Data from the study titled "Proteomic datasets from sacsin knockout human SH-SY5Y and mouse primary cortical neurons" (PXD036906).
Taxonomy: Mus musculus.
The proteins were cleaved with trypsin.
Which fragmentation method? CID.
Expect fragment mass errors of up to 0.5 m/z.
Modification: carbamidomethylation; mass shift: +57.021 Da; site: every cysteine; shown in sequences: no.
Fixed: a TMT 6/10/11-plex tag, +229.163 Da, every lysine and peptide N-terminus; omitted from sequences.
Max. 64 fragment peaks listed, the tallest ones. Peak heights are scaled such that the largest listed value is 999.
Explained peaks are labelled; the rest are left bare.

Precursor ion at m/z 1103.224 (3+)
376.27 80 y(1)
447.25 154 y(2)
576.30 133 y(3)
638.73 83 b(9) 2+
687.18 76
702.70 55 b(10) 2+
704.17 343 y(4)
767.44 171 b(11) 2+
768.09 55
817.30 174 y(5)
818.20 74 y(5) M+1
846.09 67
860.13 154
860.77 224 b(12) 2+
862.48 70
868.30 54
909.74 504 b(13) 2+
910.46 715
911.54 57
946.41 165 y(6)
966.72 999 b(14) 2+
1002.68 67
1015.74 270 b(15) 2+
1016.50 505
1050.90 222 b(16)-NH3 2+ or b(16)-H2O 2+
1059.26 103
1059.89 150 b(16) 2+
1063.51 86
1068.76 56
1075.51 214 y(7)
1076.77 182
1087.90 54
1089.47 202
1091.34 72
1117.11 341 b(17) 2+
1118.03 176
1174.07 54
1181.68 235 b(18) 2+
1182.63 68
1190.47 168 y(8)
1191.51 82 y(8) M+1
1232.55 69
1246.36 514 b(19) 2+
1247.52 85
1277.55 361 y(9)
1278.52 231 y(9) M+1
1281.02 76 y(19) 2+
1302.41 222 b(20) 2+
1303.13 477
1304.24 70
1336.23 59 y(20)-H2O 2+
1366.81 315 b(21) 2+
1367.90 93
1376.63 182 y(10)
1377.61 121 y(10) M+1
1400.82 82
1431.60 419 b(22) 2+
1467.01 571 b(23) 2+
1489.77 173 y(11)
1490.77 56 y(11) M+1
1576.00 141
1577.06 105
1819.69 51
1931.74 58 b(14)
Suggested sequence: SSQSERELEEEWVIVSDEEIQEAK
Confidence: almost certain, 99%
Modified residues: only the fixed ones
Chemical formula: C136[13C]8H229N33[15N]2O53
Intensity explained: 67%
Backbone bonds with an ion: 16 of 23
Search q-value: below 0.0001
Residues whose order the peaks leave open: S1-E5, R6-E9